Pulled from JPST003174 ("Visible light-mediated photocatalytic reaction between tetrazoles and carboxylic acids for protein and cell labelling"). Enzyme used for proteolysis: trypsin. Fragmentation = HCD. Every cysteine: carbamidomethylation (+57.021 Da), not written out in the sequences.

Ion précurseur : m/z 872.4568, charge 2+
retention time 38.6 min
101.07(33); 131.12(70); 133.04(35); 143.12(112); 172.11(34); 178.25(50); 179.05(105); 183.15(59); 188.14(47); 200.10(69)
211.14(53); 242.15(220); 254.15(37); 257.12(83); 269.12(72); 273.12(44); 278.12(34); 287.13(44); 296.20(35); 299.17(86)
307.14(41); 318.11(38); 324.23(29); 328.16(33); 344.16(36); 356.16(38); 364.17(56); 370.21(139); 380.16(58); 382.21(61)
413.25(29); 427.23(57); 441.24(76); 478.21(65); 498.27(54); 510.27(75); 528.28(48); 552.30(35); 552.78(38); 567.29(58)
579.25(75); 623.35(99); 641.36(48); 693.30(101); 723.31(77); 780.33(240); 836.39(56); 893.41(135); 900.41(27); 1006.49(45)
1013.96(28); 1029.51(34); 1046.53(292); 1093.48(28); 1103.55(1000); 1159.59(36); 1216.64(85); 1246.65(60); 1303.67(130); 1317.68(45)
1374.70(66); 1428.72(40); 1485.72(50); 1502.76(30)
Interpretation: unassigned